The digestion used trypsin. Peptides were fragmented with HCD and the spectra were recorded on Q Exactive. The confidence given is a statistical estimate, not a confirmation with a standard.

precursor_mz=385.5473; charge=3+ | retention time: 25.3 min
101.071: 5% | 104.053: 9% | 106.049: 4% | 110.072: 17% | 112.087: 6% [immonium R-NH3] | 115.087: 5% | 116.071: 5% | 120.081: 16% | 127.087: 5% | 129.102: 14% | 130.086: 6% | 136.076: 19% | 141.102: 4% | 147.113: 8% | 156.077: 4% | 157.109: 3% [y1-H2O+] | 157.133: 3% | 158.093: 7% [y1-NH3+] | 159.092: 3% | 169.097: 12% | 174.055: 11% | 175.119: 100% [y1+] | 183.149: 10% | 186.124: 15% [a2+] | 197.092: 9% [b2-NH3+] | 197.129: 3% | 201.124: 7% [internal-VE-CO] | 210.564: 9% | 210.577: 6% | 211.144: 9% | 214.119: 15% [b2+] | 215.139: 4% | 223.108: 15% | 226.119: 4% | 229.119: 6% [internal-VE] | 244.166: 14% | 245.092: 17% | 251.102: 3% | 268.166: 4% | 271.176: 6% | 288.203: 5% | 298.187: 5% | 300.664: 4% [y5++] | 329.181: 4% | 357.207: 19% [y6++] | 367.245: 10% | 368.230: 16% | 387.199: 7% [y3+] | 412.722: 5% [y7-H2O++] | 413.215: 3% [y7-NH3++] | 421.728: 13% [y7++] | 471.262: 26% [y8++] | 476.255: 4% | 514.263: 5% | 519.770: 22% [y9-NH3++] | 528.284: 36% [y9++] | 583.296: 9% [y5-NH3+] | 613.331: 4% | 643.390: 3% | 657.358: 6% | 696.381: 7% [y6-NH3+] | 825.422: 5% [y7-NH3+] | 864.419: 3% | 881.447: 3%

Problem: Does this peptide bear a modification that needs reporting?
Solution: Nope.

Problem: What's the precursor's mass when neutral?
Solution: 1153.620 Da. Working: subtract the proton mass 1.00728 from the m/z, then multiply by 3.

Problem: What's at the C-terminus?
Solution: The residue is arginine (R).

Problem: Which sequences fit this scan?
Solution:
1) VNVELGRPDR	high

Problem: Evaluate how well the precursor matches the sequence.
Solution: The m/z should be 385.5474 in theory, so the error is -0.3 ppm.

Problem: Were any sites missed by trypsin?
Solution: No missed sites.